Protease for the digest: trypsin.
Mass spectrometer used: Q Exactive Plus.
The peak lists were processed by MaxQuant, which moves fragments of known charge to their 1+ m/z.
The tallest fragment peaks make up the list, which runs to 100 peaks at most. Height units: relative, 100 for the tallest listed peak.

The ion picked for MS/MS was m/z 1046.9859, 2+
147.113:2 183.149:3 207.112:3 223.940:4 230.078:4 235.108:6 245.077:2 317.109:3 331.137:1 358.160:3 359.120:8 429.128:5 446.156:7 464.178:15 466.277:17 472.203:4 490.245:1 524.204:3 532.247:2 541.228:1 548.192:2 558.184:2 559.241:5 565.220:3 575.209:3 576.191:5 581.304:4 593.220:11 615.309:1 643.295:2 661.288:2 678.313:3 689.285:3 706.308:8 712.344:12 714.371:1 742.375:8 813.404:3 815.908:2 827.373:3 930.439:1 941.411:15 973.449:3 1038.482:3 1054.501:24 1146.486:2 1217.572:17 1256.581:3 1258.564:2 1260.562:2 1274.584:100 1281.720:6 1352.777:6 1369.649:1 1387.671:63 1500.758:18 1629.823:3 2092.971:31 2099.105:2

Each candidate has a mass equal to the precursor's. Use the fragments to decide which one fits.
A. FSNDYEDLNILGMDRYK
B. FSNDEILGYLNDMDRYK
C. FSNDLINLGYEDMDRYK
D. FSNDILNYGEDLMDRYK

B: FSNDEILGYLNDMDRYK.

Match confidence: 99%
Peaks accounted for: 147.113 = y1; 466.277 = y3; 581.304 = y4; 712.344 = y5; 827.373 = y6; 941.411 = y7; 1054.501 = y8; 1217.572 = y9; 1274.584 = y10; 1387.671 = y11; 1500.758 = y12; 973.449 = y16(2+); 235.108 = b2; 464.178 = b4; 593.220 = b5; 706.308 = b6; 1256.581 = y10-H2O; 1369.649 = y11-H2O; 742.375 = y12-NH3(2+); 331.137 = b3-H2O; 575.209 = b5-H2O; 576.191 = b5-NH3; 689.285 = b6-NH3; 207.112 = a2; 678.313 = a6; 1038.482 = p-NH3(2+); 2092.971 = p; 230.078 = int ND; 245.077 = int DE; 317.109 = int SND; 358.160 = int DEI; 359.120 = int NDE; 472.203 = int NDEI